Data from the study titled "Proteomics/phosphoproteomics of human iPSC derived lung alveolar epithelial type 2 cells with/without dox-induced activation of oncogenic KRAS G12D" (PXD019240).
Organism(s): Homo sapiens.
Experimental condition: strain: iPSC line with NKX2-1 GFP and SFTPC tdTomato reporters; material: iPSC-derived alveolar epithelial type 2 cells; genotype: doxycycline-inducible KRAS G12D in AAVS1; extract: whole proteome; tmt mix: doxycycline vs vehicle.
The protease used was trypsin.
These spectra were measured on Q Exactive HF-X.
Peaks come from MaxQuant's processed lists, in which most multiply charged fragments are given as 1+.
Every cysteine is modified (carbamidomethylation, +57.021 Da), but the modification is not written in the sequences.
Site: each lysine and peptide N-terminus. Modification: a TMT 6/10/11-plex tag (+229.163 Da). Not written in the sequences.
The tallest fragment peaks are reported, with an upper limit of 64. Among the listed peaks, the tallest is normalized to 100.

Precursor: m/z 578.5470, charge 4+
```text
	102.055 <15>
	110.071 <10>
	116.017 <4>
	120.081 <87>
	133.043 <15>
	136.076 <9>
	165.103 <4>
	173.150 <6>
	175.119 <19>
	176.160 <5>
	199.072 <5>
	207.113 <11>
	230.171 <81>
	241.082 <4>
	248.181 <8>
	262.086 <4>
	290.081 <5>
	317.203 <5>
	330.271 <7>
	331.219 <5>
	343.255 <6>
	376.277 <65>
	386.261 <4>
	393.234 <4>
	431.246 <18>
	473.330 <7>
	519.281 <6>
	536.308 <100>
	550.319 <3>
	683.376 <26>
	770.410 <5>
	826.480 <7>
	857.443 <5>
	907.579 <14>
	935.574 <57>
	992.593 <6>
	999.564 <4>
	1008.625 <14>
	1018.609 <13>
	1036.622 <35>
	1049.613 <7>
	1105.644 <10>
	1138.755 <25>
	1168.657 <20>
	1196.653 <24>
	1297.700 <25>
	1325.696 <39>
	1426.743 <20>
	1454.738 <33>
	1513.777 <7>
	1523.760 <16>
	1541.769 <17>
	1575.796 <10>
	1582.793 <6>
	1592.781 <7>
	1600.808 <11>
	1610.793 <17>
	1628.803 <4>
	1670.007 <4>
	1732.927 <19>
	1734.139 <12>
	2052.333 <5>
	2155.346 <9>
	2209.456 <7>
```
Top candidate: SNFKTCEESSFCK
Certainty: high
Not ruled out: none found
Elemental formula: C91[13C]12H162N21[15N]3O31S2
Monoisotopic mass: 2310.1593 Da
Error: -0.2 ppm
Cleavages seen: 11 of 12
Source protein: Neutral alpha-glucosidase AB (GANAB, Q14697)
Residues the ladder does not order: F3-K4
Ions assigned: 376.277: y(1), 536.308: y(2), 683.376: y(3), 770.410: y(4), 857.443: y(5), 317.203: b(1), 431.246: b(2), 935.574: b(4), 1036.622: b(5), 1196.653: b(6), 1325.696: b(7), 1454.738: b(8), 1541.769: b(9), 1628.803: b(10), 519.281: y(2)-17, 1018.609: b(5)-18, 1523.760: b(9)-18, 1610.793: b(10)-18, 550.319: a(3), 907.579: a(4), 1008.625: a(5), 1168.657: a(6), 1297.700: a(7), 1426.743: a(8), 1513.777: a(9), 1600.808: a(10), 262.086: TC internal, 290.081: CE internal, 102.055: Imm-E, 120.081: Imm-F, 133.043: Imm-C(cam), 230.171: cleaved tag